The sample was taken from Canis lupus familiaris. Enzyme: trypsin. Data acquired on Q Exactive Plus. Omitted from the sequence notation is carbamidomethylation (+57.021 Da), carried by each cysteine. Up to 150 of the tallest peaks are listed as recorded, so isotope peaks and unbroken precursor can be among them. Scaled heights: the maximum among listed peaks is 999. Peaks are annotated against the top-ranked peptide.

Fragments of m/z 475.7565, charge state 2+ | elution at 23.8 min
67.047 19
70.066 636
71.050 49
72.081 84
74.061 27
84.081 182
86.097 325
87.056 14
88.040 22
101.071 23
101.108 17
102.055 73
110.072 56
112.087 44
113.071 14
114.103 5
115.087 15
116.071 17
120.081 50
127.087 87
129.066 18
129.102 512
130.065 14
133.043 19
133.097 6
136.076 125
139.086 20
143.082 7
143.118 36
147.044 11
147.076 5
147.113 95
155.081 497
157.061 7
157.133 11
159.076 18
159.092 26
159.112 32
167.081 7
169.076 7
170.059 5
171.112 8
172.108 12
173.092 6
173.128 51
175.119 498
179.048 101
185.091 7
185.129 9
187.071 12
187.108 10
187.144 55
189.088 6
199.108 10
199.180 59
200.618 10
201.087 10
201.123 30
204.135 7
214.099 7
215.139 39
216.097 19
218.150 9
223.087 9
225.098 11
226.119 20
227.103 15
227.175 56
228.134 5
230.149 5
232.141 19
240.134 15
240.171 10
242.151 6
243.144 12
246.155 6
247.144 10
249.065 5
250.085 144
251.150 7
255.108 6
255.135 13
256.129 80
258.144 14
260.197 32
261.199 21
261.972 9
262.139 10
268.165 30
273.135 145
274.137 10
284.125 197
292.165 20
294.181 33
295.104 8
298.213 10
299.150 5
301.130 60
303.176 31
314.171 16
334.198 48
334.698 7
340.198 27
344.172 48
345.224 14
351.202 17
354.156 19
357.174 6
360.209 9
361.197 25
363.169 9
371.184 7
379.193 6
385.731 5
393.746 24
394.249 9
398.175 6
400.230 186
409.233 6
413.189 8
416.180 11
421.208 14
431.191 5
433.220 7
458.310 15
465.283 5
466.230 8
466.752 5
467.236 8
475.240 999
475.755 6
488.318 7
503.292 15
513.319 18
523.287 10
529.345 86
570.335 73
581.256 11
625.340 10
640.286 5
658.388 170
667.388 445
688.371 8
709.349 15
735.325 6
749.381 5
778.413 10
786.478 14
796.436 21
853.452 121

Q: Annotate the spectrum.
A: 175.119: y1+, 246.155: y2+, 303.176: y3+, 400.230: y4+, 513.319: y5+, 570.335: y6+, 667.388: y7+, 334.198: y7++, 796.436: y8+, 853.452: y9+, 155.081: b2+, 284.125: b3+, 778.413: y8-H2O+, 363.169: b4-H2O+, 127.087: a2+, 256.129: a3+, 466.752: parent-H2O++, 475.755: parent++, 101.071: int. GA-CO, 129.066: int. GA, 143.118: int. GL-CO, 159.076: int. GE-CO, 171.112: int. GL, 187.071: int. GE, 199.108: int. EP-CO, 226.119: int. PGA, 227.103: int. EP, 268.165: int. PGL, 70.066: P immonium, 86.097: L/I immonium, 102.055: E immonium, 112.087: R-NH3 immonium, 334.698: y7++ iso1

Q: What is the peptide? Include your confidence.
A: PGEPGLPGAR
How sure: 99%
Also possible: none in contention

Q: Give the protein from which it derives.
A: Collagen type V alpha 2 chain (COL5A2, A0A8C0N620), residues 563 to 572; the same sequence is also encoded elsewhere (other genes: 1).

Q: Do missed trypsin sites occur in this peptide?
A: No missed sites.